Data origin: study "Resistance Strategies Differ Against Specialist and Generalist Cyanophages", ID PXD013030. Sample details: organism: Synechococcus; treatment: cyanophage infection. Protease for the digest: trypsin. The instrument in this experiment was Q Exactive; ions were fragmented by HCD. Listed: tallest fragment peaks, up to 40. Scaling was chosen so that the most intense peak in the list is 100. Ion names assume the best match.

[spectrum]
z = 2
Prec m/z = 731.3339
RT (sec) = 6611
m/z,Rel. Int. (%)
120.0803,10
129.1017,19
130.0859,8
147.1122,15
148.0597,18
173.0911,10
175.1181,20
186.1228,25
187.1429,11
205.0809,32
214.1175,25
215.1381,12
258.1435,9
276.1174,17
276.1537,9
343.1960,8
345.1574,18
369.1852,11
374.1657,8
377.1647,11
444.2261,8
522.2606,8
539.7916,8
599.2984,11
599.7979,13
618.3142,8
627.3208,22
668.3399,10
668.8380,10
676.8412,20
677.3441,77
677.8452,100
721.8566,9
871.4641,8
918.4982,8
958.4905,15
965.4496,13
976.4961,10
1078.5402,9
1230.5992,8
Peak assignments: [(148.0597, "y1 +E"), (205.0809, "y2 +G"), (276.1174, "y3 +A"), (377.1647, "y4 +T"), (214.1175, "b2 +NV"), (345.1574, "b3 +M"), (444.2261, "b4 +V"), (186.1228, "a2")]
Likeliest peptide: NVMVNDGQQVTAGE (prob. 0.99)
PTMs: none
Monoisotopic mass: 1460.6566 Da
Error: -2.3 ppm
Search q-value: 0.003
Observed mass: 1460.653 Da
Peptide ends: one end was not made by the enzyme